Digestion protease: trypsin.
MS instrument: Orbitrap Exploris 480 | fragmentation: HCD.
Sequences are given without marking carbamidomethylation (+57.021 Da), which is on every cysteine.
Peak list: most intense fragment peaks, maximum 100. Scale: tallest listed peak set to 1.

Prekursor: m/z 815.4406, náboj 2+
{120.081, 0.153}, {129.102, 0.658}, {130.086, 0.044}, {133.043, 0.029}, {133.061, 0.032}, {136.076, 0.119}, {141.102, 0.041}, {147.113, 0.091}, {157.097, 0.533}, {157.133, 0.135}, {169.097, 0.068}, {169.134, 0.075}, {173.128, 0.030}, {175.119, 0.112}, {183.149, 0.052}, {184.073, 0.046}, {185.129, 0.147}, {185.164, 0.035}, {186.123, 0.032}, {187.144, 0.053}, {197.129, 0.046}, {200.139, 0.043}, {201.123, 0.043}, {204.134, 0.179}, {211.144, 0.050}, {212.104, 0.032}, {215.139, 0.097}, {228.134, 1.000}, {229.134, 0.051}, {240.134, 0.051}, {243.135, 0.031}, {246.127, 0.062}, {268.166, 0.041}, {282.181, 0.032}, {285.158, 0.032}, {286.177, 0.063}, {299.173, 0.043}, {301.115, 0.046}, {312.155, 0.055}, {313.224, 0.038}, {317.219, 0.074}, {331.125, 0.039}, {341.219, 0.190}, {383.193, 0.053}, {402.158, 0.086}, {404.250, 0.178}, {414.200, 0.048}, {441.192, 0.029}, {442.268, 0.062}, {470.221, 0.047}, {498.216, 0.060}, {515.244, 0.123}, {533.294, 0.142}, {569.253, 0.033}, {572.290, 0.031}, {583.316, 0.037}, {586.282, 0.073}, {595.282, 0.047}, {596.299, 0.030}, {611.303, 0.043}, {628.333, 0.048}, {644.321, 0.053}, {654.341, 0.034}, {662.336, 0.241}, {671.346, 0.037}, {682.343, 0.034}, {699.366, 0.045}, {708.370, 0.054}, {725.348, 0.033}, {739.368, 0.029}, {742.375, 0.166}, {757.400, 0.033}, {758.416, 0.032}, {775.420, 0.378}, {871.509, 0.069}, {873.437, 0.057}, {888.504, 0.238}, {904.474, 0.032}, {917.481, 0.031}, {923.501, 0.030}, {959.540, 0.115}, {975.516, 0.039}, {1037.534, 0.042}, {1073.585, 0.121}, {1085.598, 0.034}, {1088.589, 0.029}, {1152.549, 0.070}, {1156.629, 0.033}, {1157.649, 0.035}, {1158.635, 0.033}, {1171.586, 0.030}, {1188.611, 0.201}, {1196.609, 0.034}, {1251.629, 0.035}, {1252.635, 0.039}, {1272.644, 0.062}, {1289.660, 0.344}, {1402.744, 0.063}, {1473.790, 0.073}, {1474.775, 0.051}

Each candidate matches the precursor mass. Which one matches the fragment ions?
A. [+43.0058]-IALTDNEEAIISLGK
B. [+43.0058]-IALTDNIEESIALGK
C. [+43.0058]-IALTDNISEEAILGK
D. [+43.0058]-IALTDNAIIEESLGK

D, sequence [+43.0058]-IALTDNAIIEESLGK.

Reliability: strong, 90%
Peaks accounted for:
  147.113 y1
  204.134 y2
  317.219 y3
  404.250 y4
  533.294 y5
  662.336 y6
  775.420 y7
  888.504 y8
  959.540 y9
  1073.585 y10
  1188.611 y11
  1289.660 y12
  1402.744 y13
  1473.790 y14
  157.097 b1
  228.134 b2
  341.219 b3
  442.268 b4
  742.375 b7
  130.086 y1-17
  186.123 y2-18
  644.321 y6-18
  1171.586 y11-17
  1272.644 y12-17
  725.348 b7-17
  129.102 a1
  200.139 a2
  313.224 a3
  157.133 internal AL-28
  173.128 internal SL-28
  185.129 internal AL
  187.144 internal LT-28
  197.129 internal LT-18
  201.123 internal SL
  215.139 internal LT
  243.135 internal IE
  268.166 internal ALT-18
  286.177 internal ALT
  299.173 internal NAI
  301.115 internal DNA
  331.125 internal TDN
  414.200 internal DNAI